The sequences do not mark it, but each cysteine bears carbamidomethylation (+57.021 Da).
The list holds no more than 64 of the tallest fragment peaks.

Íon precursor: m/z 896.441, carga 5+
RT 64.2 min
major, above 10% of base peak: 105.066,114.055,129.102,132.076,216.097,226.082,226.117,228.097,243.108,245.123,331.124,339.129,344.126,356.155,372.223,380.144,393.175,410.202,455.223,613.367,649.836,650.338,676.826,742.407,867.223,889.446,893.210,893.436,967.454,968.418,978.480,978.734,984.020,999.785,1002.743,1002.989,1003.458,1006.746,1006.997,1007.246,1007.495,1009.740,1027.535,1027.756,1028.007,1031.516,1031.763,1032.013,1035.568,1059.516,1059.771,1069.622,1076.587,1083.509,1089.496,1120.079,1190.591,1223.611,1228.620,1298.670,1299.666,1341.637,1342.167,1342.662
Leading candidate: [+42.0106]-ANQVNGNAVQLKEEEEPMDTSSVTHTEHYKTLIEAGLPQK
How sure: probable
Other contenders: -
Modifications: acetylation on the N-terminus
Calculated mass: 4477.1707 Da
Explained intensity: 33%
Backbone bonds with an ion: 10 of 39
From protein: Heterogeneous nuclear ribonucleoprotein R (HNRNPR, O43390)
Residues: 2-41
Protein's organism: Homo sapiens
Precursor neutral mass: 4477.169 Da
Residues whose order the peaks leave open: N5-E16, P17-T20, S21-K30, T31-I33, A35-L37, P38-K40
Annotated peaks: 372.223 [y3 +PQK]; 613.367 [y6 +AGL]; 742.407 [y7 +E]; 1069.622 [y10 +TLI]; 1120.079 [y20^2]; 1342.167 [y24^2]; 114.055 [b1 +[+42.0106]-A]; 228.097 [b2 +N]; 356.155 [b3 +Q]; 455.223 [b4 +V]; 129.102 [y1-H2O]; 339.129 [b3-NH3]; 1003.458 [b18-H2O^2]; 243.108 [internal GNA]; 344.126 [internal PMD]; 1342.662 [y24^2 iso1]

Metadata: Sample organism: Homo sapiens. Experimental condition: extract: whole proteome; method: triplex SILAC (light/medium/heavy), basic reversed-phase fractionation, Q Exactive; silac mix: light lenalidomide 1 uM, medium lenalidomide 10 uM, heavy DMSO; fraction: 06. The proteins underwent trypsin digestion. Tandem mass spectra were obtained by HCD.